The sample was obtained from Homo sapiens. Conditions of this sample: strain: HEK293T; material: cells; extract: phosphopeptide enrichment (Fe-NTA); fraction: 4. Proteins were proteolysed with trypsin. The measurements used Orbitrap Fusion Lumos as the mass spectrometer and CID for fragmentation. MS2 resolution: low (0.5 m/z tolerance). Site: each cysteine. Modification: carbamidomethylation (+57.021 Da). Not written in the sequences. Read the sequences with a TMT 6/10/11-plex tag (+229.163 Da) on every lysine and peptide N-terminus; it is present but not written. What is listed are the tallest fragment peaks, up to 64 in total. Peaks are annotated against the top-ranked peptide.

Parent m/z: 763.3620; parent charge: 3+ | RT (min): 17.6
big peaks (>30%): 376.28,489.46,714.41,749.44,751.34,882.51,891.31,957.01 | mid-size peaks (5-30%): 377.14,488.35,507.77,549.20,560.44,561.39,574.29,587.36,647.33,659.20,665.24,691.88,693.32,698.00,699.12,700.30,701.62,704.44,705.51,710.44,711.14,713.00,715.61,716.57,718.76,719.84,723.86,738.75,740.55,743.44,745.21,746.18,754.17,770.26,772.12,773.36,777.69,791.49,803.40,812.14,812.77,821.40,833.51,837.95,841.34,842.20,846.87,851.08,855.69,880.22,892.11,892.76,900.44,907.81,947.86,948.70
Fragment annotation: 376.28 y1; 489.46 y2; 560.44 y3; 647.33 y4; 791.49 y6; 751.34 b5; 749.44 b13^2+; 821.40 b15^2+; 900.44 b17^2+; 957.01 b18^2+; 700.30 b13-H3PO4^2+; 891.31 b17-H2O^2+; 377.14 y1 M+1; 561.39 y3 M+1
ID: APS(ph)EGESSGNSNAGSSALK (0.50) or APSEGES(ph)SGNSNAGSSALK (0.10) or APSEGESSGNS(ph)NAGSSALK (0.10) or APSEGESS(ph)GNSNAGSSALK (0.10)
Protein: SMC5-SMC6 complex localization factor protein 2 (SLF2, Q8IX21)
Residues: 576-594
Species: Homo sapiens